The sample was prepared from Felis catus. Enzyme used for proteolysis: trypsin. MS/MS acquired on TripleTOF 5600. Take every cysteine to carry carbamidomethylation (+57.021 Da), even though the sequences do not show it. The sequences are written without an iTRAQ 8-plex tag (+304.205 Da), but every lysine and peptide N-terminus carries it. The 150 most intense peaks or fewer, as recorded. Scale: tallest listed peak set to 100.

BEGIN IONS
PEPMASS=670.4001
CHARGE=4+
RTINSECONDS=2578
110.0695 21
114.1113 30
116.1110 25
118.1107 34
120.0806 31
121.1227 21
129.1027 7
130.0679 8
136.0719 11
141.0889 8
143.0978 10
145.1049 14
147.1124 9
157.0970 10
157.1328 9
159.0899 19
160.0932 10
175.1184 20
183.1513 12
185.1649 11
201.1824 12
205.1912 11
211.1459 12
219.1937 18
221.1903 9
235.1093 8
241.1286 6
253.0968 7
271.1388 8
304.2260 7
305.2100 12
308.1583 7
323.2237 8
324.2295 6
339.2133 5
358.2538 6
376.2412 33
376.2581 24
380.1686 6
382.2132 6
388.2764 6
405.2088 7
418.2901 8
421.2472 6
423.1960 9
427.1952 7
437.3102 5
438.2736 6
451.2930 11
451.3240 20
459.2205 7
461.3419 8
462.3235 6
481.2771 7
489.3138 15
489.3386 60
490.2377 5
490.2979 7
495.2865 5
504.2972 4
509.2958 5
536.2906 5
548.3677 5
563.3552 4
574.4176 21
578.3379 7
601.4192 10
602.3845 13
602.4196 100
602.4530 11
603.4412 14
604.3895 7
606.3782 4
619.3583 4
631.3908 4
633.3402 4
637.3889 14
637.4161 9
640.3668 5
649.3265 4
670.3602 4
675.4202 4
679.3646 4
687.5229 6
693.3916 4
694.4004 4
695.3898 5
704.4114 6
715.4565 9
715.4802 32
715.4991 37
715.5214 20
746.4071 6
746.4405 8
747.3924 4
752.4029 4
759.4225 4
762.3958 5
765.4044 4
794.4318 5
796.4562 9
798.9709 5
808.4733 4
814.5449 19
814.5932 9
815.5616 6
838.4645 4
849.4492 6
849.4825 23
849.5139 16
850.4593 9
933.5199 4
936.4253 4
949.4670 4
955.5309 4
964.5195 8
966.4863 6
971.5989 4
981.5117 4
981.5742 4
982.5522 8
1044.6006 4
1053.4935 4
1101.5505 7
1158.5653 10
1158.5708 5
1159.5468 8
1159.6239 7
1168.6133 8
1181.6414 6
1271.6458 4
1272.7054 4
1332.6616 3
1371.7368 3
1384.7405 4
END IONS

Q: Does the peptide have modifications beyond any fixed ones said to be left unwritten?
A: No, nothing to report.

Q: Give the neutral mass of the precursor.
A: The expression (m/z − 1.00728) × 4 evaluates to 2677.571 Da.

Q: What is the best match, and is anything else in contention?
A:
1. ALLIVVGNPLLLGHDPDWK (0.99)

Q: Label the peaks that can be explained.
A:
110.0695 immonium H
114.1113 reporter
116.1110 reporter
118.1107 reporter
121.1227 reporter
159.0899 immonium W
271.1388 internal VGN
324.2295 internal PLL
376.2581 b1
437.3102 internal PLLL
438.2736 internal NPLL
451.3240 y1
461.3419 a2
489.3386 b2
574.4176 a3
602.4196 b3
631.3908 internal PLLLGH
637.3889 y2
715.4991 b4
849.4825 y4
964.5195 y5
982.5522 y15 2+
1101.5505 y6
1158.5708 y7
1384.7405 y9

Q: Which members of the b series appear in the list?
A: b1, b2, b3 and b4.